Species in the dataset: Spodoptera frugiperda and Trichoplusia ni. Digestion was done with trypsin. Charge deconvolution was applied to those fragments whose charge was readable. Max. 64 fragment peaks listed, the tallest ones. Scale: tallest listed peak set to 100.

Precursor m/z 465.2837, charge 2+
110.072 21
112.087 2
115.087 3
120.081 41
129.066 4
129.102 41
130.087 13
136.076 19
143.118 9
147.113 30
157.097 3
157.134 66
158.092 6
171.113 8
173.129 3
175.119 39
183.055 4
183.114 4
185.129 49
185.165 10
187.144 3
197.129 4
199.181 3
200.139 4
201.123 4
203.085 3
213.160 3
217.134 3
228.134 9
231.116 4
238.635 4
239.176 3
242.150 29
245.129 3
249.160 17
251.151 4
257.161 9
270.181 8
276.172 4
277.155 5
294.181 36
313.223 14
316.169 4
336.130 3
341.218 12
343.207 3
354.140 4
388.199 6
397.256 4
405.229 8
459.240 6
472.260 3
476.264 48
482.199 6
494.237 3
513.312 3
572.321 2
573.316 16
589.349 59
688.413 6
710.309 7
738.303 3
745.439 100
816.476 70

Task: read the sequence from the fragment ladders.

The precursor ion at m/z 465.2837 carries charge 2+, so its neutral mass is 928.553 Da.

y ladder, starting at 19.018 for water plus a proton, read from the C-terminus:
y1 175.119: +156.101 = R
y3 405.229: +230.110 = a gap, perhaps E + T, or M + V
y4 476.264: +71.035 = A
y5 589.349: +113.085 = L/I
y6 688.413: +99.064 = V
y7 745.439: +57.026 = G
y8 816.476: +71.037 = A
From the final y ion to the full peptide (MH+): 113.08 = L/I

b-ion series, N-terminus onward, starting at 1.007 (a proton):
b2 185.129: +184.122 = a gap, perhaps A + L/I
b3 242.150: +57.021 = G
b4 341.218: +99.068 = V

Result: LAGVLA<230.110>R, incomplete where a mass is shown. Mass does not tell L from I, so L stands for either.

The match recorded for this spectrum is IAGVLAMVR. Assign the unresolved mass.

The gap of 230.110 is MV, calculated 230.109.
Total: 928.553 Da calculated, 928.553 Da from the precursor.

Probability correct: 99%
Labelled peaks:
y7	745.44
y8	816.48
a2	157.13
y5	589.35
b2	185.13
y4	476.26
internal-GV-CO	129.10
y1	175.12
b3	242.15
a4	313.22
b4	341.22
internal-VL-CO	185.17
y2-NH3	257.16
internal-AGV	228.13
internal-GVL	270.18
y3	405.23
y1-NH3	158.09
y3-NH3	388.20
y6	688.41
y4-NH3	459.24
internal-AG	129.07
internal-LAM	316.17
internal-MV	231.12
y4²⁺	238.64
internal-AM	203.09
internal-VL	213.16
internal-GV	157.10
y5-NH3	572.32
R-NH3 immonium	112.09